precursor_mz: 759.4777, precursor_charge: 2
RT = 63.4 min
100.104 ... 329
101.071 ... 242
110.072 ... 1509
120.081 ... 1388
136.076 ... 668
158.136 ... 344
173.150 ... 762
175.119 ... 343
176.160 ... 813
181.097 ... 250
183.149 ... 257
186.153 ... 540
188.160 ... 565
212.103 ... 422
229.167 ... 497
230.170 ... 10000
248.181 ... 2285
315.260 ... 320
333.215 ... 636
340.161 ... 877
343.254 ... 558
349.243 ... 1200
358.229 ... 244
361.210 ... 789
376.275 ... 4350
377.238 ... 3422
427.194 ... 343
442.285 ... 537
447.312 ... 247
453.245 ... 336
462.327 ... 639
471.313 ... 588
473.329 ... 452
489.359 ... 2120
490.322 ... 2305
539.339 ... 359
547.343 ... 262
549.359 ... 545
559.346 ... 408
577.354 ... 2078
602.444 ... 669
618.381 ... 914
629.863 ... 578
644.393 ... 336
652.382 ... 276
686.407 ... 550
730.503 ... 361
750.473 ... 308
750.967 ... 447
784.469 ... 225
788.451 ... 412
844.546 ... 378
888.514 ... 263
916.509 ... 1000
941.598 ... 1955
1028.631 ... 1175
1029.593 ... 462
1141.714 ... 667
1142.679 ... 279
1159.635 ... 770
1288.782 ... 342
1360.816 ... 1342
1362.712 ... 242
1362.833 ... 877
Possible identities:
1) [+229.1629]-FLSPNQILK[+229.1629]: 0.99
Modified residues: a TMT 6/10/11-plex tag on the N-terminus and a TMT 6/10/11-plex tag on K9
Precursor mass error: +1.7 ppm
Bonds covered: 8 of 8
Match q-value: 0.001
Order not shown by the fragments: none
Interpreted peaks:
101.071 imm Q
120.081 imm F
212.103 int PN
230.170 intact tag
340.161 int PNQ
349.243 a1
376.275 y1
377.238 b1
427.194 int SPNQ
453.245 int PNQI
462.327 a2
489.359 y2
490.322 b2
549.359 a3
559.346 b3-18
577.354 b3
602.444 y3
730.503 y4
750.473 parent-18(2+)
750.967 parent-17(2+)
788.451 b5
844.546 y5
888.514 a6
916.509 b6
941.598 y6
1028.631 y7
1029.593 b7
1141.714 y8
1142.679 b8

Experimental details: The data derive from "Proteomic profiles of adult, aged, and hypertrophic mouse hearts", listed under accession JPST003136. Organism(s): Mus musculus. Enzyme: trypsin. The spectra come from Q Exactive, and fragmentation was by HCD.